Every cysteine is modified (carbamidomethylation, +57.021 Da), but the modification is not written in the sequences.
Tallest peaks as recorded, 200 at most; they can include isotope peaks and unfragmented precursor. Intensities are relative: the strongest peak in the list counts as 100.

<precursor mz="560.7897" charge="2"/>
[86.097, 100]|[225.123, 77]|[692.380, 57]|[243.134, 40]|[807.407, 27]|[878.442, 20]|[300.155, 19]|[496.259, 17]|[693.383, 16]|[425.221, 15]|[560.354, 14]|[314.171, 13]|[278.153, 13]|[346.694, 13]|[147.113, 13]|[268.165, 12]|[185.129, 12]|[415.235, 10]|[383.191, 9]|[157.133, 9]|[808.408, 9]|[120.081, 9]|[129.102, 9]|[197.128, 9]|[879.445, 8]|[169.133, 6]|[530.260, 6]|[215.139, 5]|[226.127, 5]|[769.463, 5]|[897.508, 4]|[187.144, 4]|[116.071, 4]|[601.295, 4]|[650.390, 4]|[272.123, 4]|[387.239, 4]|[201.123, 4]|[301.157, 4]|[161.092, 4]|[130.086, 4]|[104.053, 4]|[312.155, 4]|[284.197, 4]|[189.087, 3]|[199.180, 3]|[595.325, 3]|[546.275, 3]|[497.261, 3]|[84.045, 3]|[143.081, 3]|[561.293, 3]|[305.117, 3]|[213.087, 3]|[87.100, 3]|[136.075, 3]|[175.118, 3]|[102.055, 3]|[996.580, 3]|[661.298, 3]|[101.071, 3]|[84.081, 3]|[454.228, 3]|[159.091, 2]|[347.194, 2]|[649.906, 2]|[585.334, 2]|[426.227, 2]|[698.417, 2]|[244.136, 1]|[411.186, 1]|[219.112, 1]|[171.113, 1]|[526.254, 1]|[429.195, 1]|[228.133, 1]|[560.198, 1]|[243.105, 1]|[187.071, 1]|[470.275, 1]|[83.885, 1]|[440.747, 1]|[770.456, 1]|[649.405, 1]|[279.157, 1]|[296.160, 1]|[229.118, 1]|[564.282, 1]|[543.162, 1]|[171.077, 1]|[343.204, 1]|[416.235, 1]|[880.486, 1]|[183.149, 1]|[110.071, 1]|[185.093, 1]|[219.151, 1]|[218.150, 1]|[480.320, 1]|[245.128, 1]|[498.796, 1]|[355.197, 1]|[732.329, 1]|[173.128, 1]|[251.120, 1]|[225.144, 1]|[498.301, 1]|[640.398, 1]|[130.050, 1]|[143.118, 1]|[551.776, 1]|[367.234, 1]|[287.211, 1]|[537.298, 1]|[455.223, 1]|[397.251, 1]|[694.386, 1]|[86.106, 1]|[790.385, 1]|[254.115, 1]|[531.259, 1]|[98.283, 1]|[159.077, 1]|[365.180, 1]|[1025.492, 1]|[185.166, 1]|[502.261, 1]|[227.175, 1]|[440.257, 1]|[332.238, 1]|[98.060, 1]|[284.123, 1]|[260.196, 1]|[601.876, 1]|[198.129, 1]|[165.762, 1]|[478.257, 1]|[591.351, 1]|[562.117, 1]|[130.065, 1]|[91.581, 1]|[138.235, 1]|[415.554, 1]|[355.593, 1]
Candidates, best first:
#1 (+42.01)-SLADPVAFMK (0.99)
Modified residues: acetylation on the N-terminus | Calculated monoisotopic mass: 1119.5634 Da | Matched intensity: 79% | Bond coverage: 9 of 9 | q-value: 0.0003 | Protein: ADP/ATP translocase (PSYICH_LOCUS1589, A0A9P0G7R3) | Residues whose order the peaks leave open: none
Interpreted peaks: 147.113 y1, 278.153 y2, 425.221 y3, 496.259 y4, 595.325 y5, 692.380 y6, 346.694 y6++, 807.407 y7, 878.442 y8, 130.050 b1, 243.134 b2, 314.171 b3, 429.195 b4, 526.254 b5, 129.102 y1-H2O, 130.086 y1-NH3, 790.385 y7-NH3, 225.123 b2-H2O, 296.160 b3-H2O, 411.186 b4-H2O, 102.055 a1, 215.139 a2, 143.118 VA-CO internal, 157.133 LA-CO internal, 159.077 AD-CO internal, 169.133 PV-CO internal, 171.113 VA internal, 185.093 DP-CO internal, 185.129 LA internal, 187.071 AD internal, 197.128 PV internal, 213.087 DP internal, 219.112 AF internal, 268.165 PVA internal, 284.123 ADP internal, 300.155 LAD internal, 312.155 DPV internal, 383.191 ADPV internal, 415.235 PVAF internal, 546.275 PVAFM internal, 84.081 K-NH3 immonium, 86.097 L/I immonium, 104.053 M immonium, 120.081 F immonium, 87.100 L/I immonium isotope, 226.127 b2-H2O isotope, 244.136 b2 isotope, 279.157 y2 isotope, 301.157 LAD internal isotope, 347.194 y6++ isotope, 416.235 PVAF internal isotope, 426.227 y3 isotope, 497.261 y4 isotope, 693.383 y6 isotope, 694.386 y6 2nd isotope, 808.408 y7 isotope, 879.445 y8 isotope

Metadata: The sample originates from Psylliodes chrysocephalus. Conditions of this sample: material: whole body, adult females (pool of 4). The digestion used trypsin. MS instrument: Q Exactive | fragmentation: HCD.